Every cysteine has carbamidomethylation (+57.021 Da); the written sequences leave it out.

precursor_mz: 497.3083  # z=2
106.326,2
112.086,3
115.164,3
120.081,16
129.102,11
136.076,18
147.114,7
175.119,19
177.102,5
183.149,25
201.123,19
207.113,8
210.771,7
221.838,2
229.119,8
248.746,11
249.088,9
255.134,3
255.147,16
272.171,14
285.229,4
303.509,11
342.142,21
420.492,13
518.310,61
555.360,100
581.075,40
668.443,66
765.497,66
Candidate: DLPLGLLPR, probability 99%
Calculated mass: 992.6019 Da; Precursor error: +0.2 ppm; Cleavages seen: 5 of 8; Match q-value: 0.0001; Source protein: Uncharacterized protein (CHLRE_05g234050v5, A0A2K3DRS4); Location: 136-144; Protein's organism: Chlamydomonas reinhardtii; Measured neutral mass: 992.602 Da; Stretches of unproven order: D1-L2, G5-L7
Annotated peaks:
  112.086 imm(R-NH3)
  175.119 y1+
  201.123 a2+
  229.119 b2+
  255.147 y2-NH3+
  272.171 y2+
  555.360 y5+
  668.443 y6+
  765.497 y7+

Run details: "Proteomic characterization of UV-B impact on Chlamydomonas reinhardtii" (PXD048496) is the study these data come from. Sample species: Chlamydomonas reinhardtii. Recorded for this sample: material: cells, membrane-enriched pellet; treatment: control (UV-B blocked); time: 16 h; medium: High Salt Medium. Proteins were subjected to digestion with trypsin. Acquisition instrument: Q Exactive HF.